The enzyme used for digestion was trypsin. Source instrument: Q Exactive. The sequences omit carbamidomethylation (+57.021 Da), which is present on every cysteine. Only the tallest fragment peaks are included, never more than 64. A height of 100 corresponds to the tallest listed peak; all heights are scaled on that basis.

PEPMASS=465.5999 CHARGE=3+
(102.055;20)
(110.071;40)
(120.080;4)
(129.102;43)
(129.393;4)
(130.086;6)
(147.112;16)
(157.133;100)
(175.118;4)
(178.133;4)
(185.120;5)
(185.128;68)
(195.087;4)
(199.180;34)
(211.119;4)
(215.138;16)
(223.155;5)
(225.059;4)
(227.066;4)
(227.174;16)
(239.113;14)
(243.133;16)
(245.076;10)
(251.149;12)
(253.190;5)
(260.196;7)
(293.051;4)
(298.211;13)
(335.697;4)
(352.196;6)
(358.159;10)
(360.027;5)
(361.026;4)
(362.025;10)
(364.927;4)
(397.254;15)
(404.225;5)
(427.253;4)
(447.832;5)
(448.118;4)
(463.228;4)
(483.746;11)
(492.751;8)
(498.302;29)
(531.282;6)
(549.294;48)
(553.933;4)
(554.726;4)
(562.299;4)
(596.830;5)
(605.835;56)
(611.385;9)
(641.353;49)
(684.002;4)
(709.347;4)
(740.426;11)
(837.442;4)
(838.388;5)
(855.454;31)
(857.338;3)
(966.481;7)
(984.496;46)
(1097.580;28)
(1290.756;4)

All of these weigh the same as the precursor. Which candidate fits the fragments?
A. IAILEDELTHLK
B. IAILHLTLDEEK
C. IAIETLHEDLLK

(A)

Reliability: secure, 99%
Fragment matches:
immonium E: 102.055
immonium H: 110.071
y1-H2O: 129.102
y1-NH3: 130.086
y1: 147.112
a2: 157.133
b2: 185.128
internal IL-CO: 199.180
internal TH-CO: 211.119
internal LT: 215.138
internal HL-CO: 223.155
internal ED-H2O: 227.066
internal IL: 227.174
internal TH: 239.113
internal LE: 243.133
internal ED: 245.076
internal HL: 251.149
y2: 260.196
b3: 298.211
internal LTH: 352.196
internal LED: 358.159
y3: 397.254
y10^3+: 404.225
internal AILE: 427.253
y8-H2O^2+: 483.746
y8^2+: 492.751
y4: 498.302
y9^2+: 549.294
y10-H2O^2+: 596.830
y10^2+: 605.835
y5: 611.385
y11^2+: 641.353
y6: 740.426
y7-H2O: 837.442
y7: 855.454
y8-H2O: 966.481
y8: 984.496
y9: 1097.580